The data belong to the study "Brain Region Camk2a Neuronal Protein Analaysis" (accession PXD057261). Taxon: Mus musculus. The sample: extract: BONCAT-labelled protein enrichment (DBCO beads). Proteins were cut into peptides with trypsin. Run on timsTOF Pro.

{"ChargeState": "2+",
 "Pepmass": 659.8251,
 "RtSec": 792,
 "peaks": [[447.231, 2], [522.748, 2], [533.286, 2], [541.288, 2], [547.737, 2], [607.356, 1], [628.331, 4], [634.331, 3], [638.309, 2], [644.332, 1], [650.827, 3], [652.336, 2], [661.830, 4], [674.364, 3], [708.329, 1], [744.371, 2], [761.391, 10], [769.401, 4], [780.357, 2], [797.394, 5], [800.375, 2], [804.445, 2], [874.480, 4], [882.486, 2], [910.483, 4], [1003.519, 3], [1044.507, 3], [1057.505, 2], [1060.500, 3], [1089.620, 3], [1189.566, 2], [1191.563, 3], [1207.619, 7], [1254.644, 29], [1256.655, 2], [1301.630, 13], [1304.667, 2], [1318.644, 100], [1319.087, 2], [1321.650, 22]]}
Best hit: RFSAATYLM(ox)DK, probability 0.90
Mods: oxidation on M9
Formula: C58H91N15O18S
Calculated mass: 1317.6387 Da
Backbone bonds with an ion: 5 of 10
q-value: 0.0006
Observed mass: 1317.636 Da
Stretches of unproven order: R1-A5, D10-K11
Fragment assignments: 447.23 (b8-NH3++) | 533.29 (b5) | 634.33 (b6) | 650.83 (precursor-H2O++) | 769.40 (a7) | 780.36 (b7-NH3) | 797.39 (b7) | 882.49 (a8) | 910.48 (b8) | 1057.51 (b9) | 1318.64 (precursor)